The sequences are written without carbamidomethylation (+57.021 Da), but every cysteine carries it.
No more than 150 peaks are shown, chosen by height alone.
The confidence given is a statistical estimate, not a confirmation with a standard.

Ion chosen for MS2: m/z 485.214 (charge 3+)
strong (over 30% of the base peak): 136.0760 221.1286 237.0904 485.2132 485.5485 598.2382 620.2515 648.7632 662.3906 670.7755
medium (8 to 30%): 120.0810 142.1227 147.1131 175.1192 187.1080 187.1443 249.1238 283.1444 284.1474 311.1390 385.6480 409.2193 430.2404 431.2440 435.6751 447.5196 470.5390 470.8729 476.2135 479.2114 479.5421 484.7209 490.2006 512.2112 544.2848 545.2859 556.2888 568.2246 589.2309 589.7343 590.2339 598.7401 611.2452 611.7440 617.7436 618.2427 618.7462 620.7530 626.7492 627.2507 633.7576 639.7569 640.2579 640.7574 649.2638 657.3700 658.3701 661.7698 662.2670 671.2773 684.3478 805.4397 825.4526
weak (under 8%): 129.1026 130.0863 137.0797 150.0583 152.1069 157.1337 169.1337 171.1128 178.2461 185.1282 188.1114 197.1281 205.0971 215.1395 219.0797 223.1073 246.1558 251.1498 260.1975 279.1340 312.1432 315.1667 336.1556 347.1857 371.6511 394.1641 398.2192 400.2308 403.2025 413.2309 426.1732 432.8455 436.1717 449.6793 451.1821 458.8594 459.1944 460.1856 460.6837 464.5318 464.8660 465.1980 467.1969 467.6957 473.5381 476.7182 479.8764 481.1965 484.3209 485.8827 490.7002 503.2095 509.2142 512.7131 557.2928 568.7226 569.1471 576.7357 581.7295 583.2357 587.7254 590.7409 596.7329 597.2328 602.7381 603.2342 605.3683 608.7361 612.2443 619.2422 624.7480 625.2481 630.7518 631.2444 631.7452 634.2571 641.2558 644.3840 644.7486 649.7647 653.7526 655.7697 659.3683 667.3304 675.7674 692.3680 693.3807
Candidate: LTSEATEQFYAR + a calcium ion in place of two protons (+37.947 Da) (site open)
Est. probability: 0.90
Precursor neutral mass: 1452.620 Da
Ion assignments: 120.08 [F immonium]; 136.08 [Y immonium]; 137.08 [Y immonium M+1]; 175.12 [y1]; 187.14 [a2]; 197.13 [b2-H2O]; 215.14 [b2]; 246.16 [y2]; 409.22 [y3]; 426.17 [y6^2]; 447.52 [y11^3]; 479.21 [prec-H2O^3]; 479.54 [prec-NH3^3]; 479.88 [prec-NH3^3 M+1]; 485.21 [prec^3]; 485.55 [prec^3 M+1]; 485.88 [prec^3 M+2]; 503.21 [y8-H2O^2]; 512.21 [y8^2]; 512.71 [y8^2 M+1]; 556.29 [y4]; 557.29 [y4 M+1]; 568.22 [y9-NH3^2]; 568.72 [y9-NH3^2 M+1]; 576.74 [y9^2]; 611.25 [y10-H2O^2]; 611.74 [y10-NH3^2]; 612.24 [y10-NH3^2 M+1]; 620.25 [y10^2]; 620.75 [y10^2 M+1]; 661.77 [y11-H2O^2]; 662.27 [y11-H2O^2 M+1]; 670.78 [y11^2]; 671.28 [y11^2 M+1]; 684.35 [y5]

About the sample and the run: Source organism: Moorella thermoacetica ATCC 39073. Conditions of this sample: strain: ATCC 39073. Proteolysis: trypsin. The spectra come from Orbitrap Fusion Lumos, and fragmentation was by HCD.